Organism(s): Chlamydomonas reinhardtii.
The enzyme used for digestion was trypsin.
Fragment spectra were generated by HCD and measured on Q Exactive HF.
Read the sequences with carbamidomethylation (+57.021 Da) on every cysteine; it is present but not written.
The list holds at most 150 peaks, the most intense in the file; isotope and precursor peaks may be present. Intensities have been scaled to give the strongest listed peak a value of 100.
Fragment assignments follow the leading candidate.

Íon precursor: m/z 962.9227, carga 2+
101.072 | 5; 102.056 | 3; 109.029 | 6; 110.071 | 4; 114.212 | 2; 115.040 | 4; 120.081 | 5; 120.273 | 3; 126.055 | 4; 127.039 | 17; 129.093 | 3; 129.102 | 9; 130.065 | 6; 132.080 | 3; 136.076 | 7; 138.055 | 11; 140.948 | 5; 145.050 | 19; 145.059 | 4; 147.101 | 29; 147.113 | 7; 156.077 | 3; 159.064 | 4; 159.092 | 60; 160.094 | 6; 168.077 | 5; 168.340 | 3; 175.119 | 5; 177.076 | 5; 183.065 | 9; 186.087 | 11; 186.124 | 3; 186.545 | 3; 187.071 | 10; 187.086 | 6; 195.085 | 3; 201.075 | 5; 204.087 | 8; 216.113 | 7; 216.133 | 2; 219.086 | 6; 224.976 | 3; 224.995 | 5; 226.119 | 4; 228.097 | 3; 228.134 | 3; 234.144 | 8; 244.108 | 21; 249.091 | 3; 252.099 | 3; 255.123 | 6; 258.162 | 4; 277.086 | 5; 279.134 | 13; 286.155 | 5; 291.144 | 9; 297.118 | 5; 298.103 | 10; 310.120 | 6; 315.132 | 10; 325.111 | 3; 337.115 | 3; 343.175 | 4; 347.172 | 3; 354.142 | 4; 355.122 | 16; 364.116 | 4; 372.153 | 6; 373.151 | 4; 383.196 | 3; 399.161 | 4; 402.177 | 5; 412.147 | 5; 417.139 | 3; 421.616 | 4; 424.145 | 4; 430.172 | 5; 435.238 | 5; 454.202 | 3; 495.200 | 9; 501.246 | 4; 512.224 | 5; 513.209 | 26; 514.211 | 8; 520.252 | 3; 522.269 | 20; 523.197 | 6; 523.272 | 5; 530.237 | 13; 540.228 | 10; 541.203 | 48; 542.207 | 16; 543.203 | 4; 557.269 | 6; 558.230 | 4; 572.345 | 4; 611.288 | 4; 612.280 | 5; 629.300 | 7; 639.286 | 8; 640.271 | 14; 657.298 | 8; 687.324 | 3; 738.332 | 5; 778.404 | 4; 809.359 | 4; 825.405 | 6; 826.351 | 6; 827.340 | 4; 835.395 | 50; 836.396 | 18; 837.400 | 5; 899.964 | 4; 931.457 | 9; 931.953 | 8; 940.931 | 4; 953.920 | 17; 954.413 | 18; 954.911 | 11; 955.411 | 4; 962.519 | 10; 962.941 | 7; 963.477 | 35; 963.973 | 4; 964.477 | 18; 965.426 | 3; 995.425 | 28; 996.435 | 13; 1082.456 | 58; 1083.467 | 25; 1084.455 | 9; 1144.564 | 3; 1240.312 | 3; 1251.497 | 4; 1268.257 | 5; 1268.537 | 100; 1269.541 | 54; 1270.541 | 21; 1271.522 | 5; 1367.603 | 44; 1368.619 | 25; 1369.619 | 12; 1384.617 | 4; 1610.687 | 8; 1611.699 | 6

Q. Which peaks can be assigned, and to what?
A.
101.072	a1
102.056	imm(E)
136.076	imm(Y)
159.092	imm(W)
160.094	imm(W)+i
168.077	b2-H2O
186.087	b2
187.071	int(GE)
216.113	int(GW-CO)
244.108	int(GW)
258.162	int(WV-CO)
279.134	y2
286.155	int(WV)
297.118	b3-H2O
298.103	b3-NH3
315.132	b3
343.175	int(GWV)
354.142	b4-H2O
355.122	b4-NH3
372.153	b4
373.151	int(EGW)
430.172	int(GEGW)
435.238	y3
522.269	y4
523.272	y4+i
530.237	a5
541.203	b5-NH3
542.207	b5-NH3+i
557.269	int(PSESR)
558.230	b5
629.300	a6
639.286	b6-H2O
640.271	b6-NH3
657.298	b6
826.351	b7-NH3
835.395	y7
836.396	y7+i
837.400	y7+2i
953.920	prec-H2O(2+)
995.425	y8
996.435	y8+i
1082.456	y9
1083.467	y9+i
1268.537	y10
1269.541	y10+i
1270.541	y10+2i
1367.603	y11

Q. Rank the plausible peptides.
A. QGEGWVWSCPSESRPY
Estimated probability: 99%

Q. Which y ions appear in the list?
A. y2, y3, y4, y7, y8, y9, y10 and y11.

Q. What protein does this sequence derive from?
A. Dynein alpha chain, flagellar outer arm (ODA11, Q39610), residues 634 to 649 (not unique: other genes encoding it, 1).

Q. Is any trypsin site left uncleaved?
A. Zero.

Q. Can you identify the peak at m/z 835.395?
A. The ion at m/z 835.395 is y7, corresponding to the last 7 residues (PSESRPY), charge 1+.